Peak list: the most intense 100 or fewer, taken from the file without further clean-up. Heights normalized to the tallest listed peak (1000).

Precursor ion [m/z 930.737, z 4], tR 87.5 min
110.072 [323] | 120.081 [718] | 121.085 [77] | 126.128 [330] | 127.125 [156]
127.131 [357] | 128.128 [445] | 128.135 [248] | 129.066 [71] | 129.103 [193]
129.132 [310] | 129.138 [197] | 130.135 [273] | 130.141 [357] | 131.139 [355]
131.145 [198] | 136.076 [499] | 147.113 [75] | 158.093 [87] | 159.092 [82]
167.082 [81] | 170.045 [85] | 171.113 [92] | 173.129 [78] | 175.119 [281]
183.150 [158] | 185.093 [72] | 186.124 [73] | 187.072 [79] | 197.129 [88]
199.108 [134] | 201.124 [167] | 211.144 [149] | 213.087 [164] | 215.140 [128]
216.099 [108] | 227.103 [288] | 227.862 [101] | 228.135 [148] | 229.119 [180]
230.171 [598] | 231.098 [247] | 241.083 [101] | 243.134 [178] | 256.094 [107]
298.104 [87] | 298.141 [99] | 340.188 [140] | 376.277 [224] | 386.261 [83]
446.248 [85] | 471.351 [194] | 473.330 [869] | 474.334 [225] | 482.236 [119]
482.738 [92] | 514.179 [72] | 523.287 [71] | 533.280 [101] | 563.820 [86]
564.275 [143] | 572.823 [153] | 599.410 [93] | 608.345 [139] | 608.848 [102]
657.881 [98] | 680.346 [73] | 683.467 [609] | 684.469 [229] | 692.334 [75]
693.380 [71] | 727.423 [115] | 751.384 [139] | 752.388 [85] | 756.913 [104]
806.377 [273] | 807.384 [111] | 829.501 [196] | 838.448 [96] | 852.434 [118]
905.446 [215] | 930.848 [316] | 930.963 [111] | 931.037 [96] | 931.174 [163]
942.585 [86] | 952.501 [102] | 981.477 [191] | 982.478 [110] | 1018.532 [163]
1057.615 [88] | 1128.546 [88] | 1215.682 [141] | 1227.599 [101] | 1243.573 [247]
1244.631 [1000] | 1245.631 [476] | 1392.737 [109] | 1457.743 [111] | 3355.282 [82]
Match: LK[TMT6plex]QTEIDSAVESLANSSFINVPEIVNQSGTSGR, firm
Modifications: a TMT 6/10/11-plex tag on K2
Molecular formula: C156[13C]4H264N43[15N]O57
Neutral mass: 3718.919 Da
Order not shown by the fragments: L1-K2, T4-E5, E11-I19, N20-V21, P22-E23, S28-G32
Peak annotations: 120.081 (imm. F) | 121.085 (imm. F 13C) | 126.128 (reporter ion) | 127.125 (reporter ion) | 127.131 (reporter ion) | 128.128 (reporter ion) | 128.135 (reporter ion) | 129.132 (reporter ion) | 129.138 (reporter ion) | 130.135 (reporter ion) | 130.141 (reporter ion) | 131.139 (reporter ion) | 131.145 (reporter ion) | 158.093 (y1-NH3) | 175.119 (y1) | 230.171 (intact tag) | 340.188 (int PEI) | 471.351 (b2) | 563.820 (b8-H2O^2) | 564.275 (y6) | 572.823 (b8^2) | 599.410 (b3) | 608.345 (b9^2) | 608.848 (b9^2 13C) | 657.881 (b10^2) | 692.334 (y7) | 756.913 (b12-H2O^2) | 806.377 (y8) | 807.384 (y8 13C) | 829.501 (b5) | 905.446 (y9) | 942.585 (b6) | 1018.532 (y10) | 1057.615 (b7) | 1215.682 (b9) | 1227.599 (y12-NH3) | 1244.631 (y12) | 1245.631 (y12 13C) | 1457.743 (y14)

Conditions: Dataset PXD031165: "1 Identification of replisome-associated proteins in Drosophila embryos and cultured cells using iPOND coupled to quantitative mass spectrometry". Material from Drosophila melanogaster was analysed. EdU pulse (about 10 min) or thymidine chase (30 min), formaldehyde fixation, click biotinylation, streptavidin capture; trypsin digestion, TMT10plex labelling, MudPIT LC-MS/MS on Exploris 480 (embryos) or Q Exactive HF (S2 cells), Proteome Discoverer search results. The digestion used trypsin. Fragmentation type: HCD.